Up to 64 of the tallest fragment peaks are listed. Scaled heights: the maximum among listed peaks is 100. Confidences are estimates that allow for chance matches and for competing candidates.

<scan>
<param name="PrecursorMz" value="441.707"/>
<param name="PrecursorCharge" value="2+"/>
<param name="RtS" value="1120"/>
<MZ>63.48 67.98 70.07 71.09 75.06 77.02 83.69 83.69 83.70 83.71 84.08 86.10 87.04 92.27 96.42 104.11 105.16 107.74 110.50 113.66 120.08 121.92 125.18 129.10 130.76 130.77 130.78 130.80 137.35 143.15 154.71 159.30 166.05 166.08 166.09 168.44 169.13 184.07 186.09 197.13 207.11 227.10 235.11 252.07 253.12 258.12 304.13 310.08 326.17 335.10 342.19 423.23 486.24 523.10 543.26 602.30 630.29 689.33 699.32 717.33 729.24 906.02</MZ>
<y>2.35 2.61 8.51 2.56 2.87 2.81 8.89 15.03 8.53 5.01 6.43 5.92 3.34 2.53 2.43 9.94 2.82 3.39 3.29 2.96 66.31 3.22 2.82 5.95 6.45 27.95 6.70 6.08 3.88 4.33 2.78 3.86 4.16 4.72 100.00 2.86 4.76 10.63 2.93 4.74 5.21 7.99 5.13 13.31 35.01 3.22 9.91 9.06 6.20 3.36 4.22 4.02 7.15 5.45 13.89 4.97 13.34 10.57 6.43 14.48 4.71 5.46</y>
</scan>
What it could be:
1. GQRGSGSSF (confidence 0.99)
Calculated monoisotopic mass: 881.3991 Da; Matched intensity: 50%; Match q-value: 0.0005; Protein match: DnaJ homolog subfamily B member 9 (DNAJB9, Q9UBS3); Protein positions: 99-107; Taxon: Homo sapiens
What each peak is:
| m/z | ion |
|---|---|
| 120.08 | imm. F |
| 166.09 | y1 |
| 186.09 | b2 |
| 235.11 | y2-H2O |
| 253.12 | y2 |
| 342.19 | b3 |
| 486.24 | b5 |
| 543.26 | b6 |
| 602.30 | a7 |
| 630.29 | b7 |
| 689.33 | a8 |
| 699.32 | b8-H2O |
| 717.33 | b8 |

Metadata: Sample from Homo sapiens. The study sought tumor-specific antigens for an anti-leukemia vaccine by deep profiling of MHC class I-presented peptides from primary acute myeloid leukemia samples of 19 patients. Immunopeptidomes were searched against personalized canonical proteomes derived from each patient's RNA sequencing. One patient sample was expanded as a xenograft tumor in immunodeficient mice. Experimental condition: material: leukemic blasts; clinical group: acute myeloid leukemia; extract: MHC class I peptides. Keep in mind that nobody digested this sample with a protease before measuring it. Tandem mass spectra were obtained on Q Exactive HF.